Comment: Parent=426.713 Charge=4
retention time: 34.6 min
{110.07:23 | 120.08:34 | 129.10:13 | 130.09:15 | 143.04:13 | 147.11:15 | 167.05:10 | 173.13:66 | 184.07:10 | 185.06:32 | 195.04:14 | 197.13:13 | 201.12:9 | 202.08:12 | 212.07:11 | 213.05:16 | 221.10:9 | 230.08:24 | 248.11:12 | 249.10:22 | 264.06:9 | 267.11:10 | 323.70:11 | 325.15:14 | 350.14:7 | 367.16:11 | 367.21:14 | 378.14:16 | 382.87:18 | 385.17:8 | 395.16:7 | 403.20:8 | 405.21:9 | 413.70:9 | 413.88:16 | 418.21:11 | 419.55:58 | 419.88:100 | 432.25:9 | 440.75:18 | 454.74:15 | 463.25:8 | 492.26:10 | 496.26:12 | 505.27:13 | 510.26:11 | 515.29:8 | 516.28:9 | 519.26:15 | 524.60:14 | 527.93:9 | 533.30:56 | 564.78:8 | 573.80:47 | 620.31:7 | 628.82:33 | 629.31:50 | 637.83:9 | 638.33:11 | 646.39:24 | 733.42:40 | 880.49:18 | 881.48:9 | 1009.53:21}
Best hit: DNSIQHEFSLTREK (prob. 0.99)
Modifications: none
Monoisotopic mass: 1702.8275 Da
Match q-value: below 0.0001
Taxon: Mus musculus
Peak assignments: immonium H = 110.07; immonium F = 120.08; y1-H2O = 129.10; y1-NH3 = 130.09; y1 = 147.11; int SI-CO = 173.13; int SI = 201.12; a2 = 202.08; b2-H2O = 212.07; b2-NH3 = 213.05; b2 = 230.08; int HE-H2O = 249.10; int HE = 267.11; y5 2+ = 323.70; y6 2+ = 367.21; y9 3+ = 382.87; y3 = 432.25; y7 2+ = 440.75; y11 3+ = 463.25; y12 3+ = 492.26; y8-H2O 2+ = 496.26; y8 2+ = 505.27; y4-H2O = 515.29; y4-NH3 = 516.28; y4 = 533.30; y9 2+ = 573.80; y10-H2O 2+ = 628.82; y10-NH3 2+ = 629.31; y10 2+ = 637.83; y10 2+ 13C = 638.33; y5 = 646.39; y6 = 733.42; y7 = 880.49; y8 = 1009.53

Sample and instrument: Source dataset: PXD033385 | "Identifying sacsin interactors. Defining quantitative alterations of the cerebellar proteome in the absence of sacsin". Species listed for the study: Homo sapiens and Mus musculus. Sample details: strain: C57BL/6; material: cerebellum; genotype: wild type; extract: whole tissue lysate (8 M urea); method: Orbitrap Exploris 480. The proteins had been digested by trypsin. Fragmentation mode: HCD.